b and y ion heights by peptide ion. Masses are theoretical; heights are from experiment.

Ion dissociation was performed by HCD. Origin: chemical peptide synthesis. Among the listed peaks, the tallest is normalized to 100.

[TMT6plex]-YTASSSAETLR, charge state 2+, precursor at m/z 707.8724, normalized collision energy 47
175.119[100] [y1],
288.203[16] [y2],
389.251[22] [y3],
393.234[33] [b1],
494.281[20] [b2],
518.293[2] [y4],
565.318[17] [b3],
589.330[2] [y5],
652.350[11] [b4],
676.362[2] [y6],
739.382[9] [b5],
763.394[2] [y7],
826.414[10] [b6],
850.427[2] [y8],
897.452[5] [b7],
921.464[2] [y9],
1022.511[3] [y10],
1026.494[3] [b8]

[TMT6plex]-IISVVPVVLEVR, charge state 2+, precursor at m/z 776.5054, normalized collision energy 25
175.119[25] [y1],
274.187[84] [y2],
343.254[100] [b1],
403.230[3] [y3],
456.338[59] [b2],
543.370[20] [b3],
642.439[30] [b4],
741.507[67] [b5],
811.504[49] [y7],
910.572[21] [y8],
937.628[3] [b7],
1009.640[11] [y9],
1036.697[7] [b8],
1096.672[32] [y10],
1209.757[40] [y11],
1278.823[18] [b10],
1377.892[4] [b11]

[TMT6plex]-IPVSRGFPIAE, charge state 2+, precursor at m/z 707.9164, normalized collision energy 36
148.060[4] [y1],
219.098[7] [y2],
343.254[100] [b1],
391.758[6] [b5++],
420.269[4] [b6++],
429.234[12] [y4],
493.803[9] [b7++],
539.375[4] [b3],
542.329[11] [b8++],
598.871[18] [b9++],
626.407[2] [b4],
634.390[17] [b10++],
876.457[2] [y8],
975.526[1] [y9],
986.598[2] [b7],
1072.579[97] [y10]

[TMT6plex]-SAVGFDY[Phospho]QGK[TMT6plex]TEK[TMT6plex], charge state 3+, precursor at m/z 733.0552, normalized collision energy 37
317.202[66] [b1],
376.276[83] [y1],
388.239[84] [b2],
482.316[35] [y4++],
487.308[100] [b3],
505.318[35] [y2],
510.826[49] [y5++],
544.329[38] [b4],
574.856[17] [y6++],
606.366[52] [y3],
691.398[34] [b5],
696.370[84] [y7++],
753.884[26] [y8++],
796.400[18] [b10++],
806.425[97] [b6],
855.929[57] [y10++],
905.463[23] [y11++],
940.982[26] [y12++],
1177.513[11] [b8]

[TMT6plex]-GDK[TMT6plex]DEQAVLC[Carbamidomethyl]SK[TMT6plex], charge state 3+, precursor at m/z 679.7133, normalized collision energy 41
287.192[5] [b1],
312.173[2] [y3++],
376.276[27] [y1],
380.242[3] [b3++],
402.219[29] [b2],
437.755[72] [b4++],
463.308[42] [y2],
502.277[45] [b5++],
566.306[100] [b6++],
582.318[2] [y8++],
601.825[84] [b7++],
623.338[58] [y3],
651.359[32] [b8++],
707.901[9] [b9++],
736.422[49] [y4],
759.477[1] [b3],
787.916[2] [b10++],
818.461[8] [y10++],
831.432[1] [b11++],
835.491[15] [y5],
874.503[10] [b4],
906.528[11] [y6],
1003.546[6] [b5],
1034.587[4] [y7],
1131.605[9] [b6],
1163.629[5] [y8],
1202.642[9] [b7],
1278.656[1] [y9],
1301.710[4] [b8],
1414.794[2] [b9]

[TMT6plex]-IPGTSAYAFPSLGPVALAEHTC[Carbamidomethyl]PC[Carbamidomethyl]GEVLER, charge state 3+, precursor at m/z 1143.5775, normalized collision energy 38
175.119[26] [y1],
304.162[6] [y2],
343.254[100] [b1],
417.246[9] [y3],
440.307[2] [b2],
497.328[5] [b3],
516.314[15] [y4],
560.250[3] [y9++],
598.376[8] [b4],
645.357[2] [y5],
679.303[8] [y11++],
685.408[11] [b5],
702.378[8] [y6],
756.445[48] [b6],
779.343[2] [y13++],
835.885[2] [y14++],
862.409[5] [y7],
871.403[2] [y15++],
919.509[26] [b7],
959.461[37] [y8],
969.464[3] [y17++],
990.546[49] [b8],
997.975[2] [y18++],
1119.492[19] [y9],
1137.614[42] [b9],
1146.559[3] [y21++],
1220.540[21] [y10],
1321.699[5] [b11],
1357.599[17] [y11],
1434.783[2] [b12],
1486.641[8] [y12],
1491.804[4] [b13],
1557.678[10] [y13],
1670.762[5] [y14],
1741.800[3] [y15]

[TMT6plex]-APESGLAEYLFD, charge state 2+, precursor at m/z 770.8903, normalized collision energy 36
281.113[23] [y2],
301.207[14] [b1],
527.303[9] [b3],
614.335[5] [b4],
671.356[56] [b5],
784.440[48] [b6],
855.477[29] [b7],
984.520[100] [b8],
1147.583[29] [b9],
1260.667[3] [b10]

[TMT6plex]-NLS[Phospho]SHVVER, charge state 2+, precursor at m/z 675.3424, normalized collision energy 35
175.119[100] [y1],
304.162[20] [y2],
344.213[46] [b1],
403.230[21] [y3],
424.697[9] [b5++],
457.297[24] [b2],
474.231[6] [b6++],
502.298[11] [y4],
523.765[5] [b7++],
639.357[16] [y5],
726.389[37] [y6],
947.455[6] [b6]

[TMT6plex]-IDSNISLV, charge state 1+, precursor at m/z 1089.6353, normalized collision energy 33
343.254[29] [b1],
458.281[65] [b2],
545.313[22] [b3],
659.356[100] [b4],
772.440[61] [b5],
859.472[57] [b6],
972.556[25] [b7]

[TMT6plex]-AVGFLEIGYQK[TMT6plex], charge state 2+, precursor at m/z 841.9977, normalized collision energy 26
301.207[81] [b1],
376.276[100] [y1],
400.276[85] [b2],
457.297[41] [b3],
504.334[32] [y2],
604.366[57] [b4],
667.398[19] [y3],
717.450[41] [b5],
724.419[90] [y4],
837.503[71] [y5],
846.492[78] [b6]

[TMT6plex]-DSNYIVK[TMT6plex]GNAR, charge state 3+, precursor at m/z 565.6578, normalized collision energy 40
175.119[86] [y1],
246.156[9] [y2],
345.197[64] [b1],
360.199[5] [y3],
387.743[9] [y5++],
417.220[32] [y4],
432.229[27] [b2],
437.277[9] [y6++],
546.272[100] [b3],
575.351[18] [y8++],
639.877[18] [b7++],
668.387[9] [b8++],
675.888[45] [y10++],
709.335[100] [b4],
725.409[23] [b9++],
774.478[14] [y5],
822.419[41] [b5],
873.547[23] [y6],
921.488[14] [b6],
986.631[9] [y7]